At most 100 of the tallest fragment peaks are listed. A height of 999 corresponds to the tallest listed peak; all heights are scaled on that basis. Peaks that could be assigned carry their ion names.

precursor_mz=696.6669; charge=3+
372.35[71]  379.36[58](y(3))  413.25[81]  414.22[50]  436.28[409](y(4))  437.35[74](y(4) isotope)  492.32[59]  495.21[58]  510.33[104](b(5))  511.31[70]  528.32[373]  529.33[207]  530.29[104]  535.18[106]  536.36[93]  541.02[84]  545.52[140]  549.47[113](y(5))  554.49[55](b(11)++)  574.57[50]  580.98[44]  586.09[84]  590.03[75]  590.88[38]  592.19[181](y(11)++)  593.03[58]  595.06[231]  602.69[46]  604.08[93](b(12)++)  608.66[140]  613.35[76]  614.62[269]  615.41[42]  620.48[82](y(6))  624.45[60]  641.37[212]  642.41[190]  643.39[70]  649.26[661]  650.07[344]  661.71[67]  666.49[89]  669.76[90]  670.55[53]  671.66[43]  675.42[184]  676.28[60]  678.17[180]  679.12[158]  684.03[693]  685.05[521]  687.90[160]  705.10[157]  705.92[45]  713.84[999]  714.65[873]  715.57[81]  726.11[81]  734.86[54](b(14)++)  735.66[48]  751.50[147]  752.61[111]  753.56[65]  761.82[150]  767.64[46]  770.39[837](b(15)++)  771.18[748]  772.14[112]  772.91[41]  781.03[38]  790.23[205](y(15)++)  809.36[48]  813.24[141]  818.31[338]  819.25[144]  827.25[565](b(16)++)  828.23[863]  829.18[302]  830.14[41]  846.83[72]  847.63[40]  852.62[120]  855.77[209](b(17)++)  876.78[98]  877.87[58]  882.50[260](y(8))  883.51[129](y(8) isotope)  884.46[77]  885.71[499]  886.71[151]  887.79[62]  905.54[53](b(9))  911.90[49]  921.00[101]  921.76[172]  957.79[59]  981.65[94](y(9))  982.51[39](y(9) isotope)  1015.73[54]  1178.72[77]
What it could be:
1. EHGSVPLGQTTVDM(ox)AIGGM(ox)R | 99%
Molecular formula: C85H142N26O31S2 | Precursor mass error: +0.6 ppm | Explained intensity: 21% | Neutral mass: 2086.979 Da

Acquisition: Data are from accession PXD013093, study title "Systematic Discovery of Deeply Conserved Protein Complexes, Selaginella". Sample source (organism): Selaginella moellendorffii. Sample conditions: run type: fraction series; material: green tissue; extract: native protein extract, size exclusion chromatography; fraction: SEC fraction 23. enzyme=trypsin. What were the spectra measured on? Orbitrap Fusion Lumos. Fragment tolerance: 0.5 m/z.